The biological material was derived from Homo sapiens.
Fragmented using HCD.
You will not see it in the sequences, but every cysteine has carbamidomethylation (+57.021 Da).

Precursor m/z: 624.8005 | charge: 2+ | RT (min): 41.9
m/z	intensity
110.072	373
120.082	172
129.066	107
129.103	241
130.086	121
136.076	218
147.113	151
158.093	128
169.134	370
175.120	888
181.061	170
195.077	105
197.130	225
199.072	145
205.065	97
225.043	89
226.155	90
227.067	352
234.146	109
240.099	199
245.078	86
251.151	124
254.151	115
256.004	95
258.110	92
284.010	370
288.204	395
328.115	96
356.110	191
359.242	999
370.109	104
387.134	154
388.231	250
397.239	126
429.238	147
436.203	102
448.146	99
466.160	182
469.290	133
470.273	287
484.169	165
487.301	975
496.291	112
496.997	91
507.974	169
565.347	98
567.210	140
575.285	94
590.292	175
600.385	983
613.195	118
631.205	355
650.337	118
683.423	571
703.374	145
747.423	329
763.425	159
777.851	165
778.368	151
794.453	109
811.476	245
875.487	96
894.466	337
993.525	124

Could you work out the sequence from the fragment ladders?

The precursor's neutral mass is 1247.586 Da, given m/z 624.8005 and charge 2+.

In the y series, reading runs from the C-terminus and begins at water plus a proton (19.018):
y1 175.120: +156.102 = R
y2 288.204: +113.084 = L/I
y3 359.242: +71.038 = A
y4 487.301: +128.059 = Q
y5 600.385: +113.084 = L/I
y6 747.423: +147.038 = M(+15.99)
y7 875.487: +128.064 = Q
End of the y ladder to MH+: 373.11 = a gap, left open

These steps get as far as [373.11]QM(+15.99)LQALR, leaving the gaps open. Read L as L or I.

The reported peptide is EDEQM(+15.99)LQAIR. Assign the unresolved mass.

373.11 Da is EDE, whose residues add up to 373.112.
Its calculated mass is 1247.582 Da, and the precursor gives 1247.586.

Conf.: 0.99
Interpreted peaks: 175.12: y1, 288.20: y2, 359.24: y3, 487.30: y4, 600.39: y5, 747.42: y6, 875.49: y7, 245.08: b2, 158.09: y1-NH3, 469.29: y4-H2O, 470.27: y4-NH3, 683.42: y6-CH4SO, 811.48: y7-CH4SO, 227.07: b2-H2O, 356.11: b3-H2O, 484.17: b4-H2O, 631.21: b5-H2O, 240.10: int EQ-H2O, 258.11: int EQ